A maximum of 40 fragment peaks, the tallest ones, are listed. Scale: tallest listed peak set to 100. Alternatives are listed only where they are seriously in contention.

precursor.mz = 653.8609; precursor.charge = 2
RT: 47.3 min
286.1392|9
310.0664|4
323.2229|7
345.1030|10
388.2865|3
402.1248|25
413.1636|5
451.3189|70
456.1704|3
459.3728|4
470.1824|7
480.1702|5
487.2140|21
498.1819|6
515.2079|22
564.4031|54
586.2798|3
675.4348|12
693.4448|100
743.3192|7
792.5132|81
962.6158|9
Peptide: (ac)-QTDNLELK(tmtpro)
Reliability: probable, 90%
Other possibilities: -
Mods: acetylation on the N-terminus and a TMTpro tag on K8
Formula: C50[13C]7H96N12[15N]2O20
Explained intensity: 52%
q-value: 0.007
Neutral mass: 1305.707 Da
Order not fixed by the main ion series: Q1-L5
Fragment annotation: 693.4448 y3+; 451.3189 y1+; 564.4031 y2+; 675.4348 y3-H2O+; 743.3192 b6+

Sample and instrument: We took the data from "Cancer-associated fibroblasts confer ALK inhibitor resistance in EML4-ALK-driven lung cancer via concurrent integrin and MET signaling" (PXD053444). Organism: Homo sapiens. Sample conditions: run type: fraction series; extract: whole proteome (no phospho-enrichment); tmt channels: vehicle (DMSO) or ALK inhibitor (AL1), monoculture or coculture with fibroblasts, 4 replicates each; fraction: 01. Proteolysis: trypsin. Instrument | Q Exactive.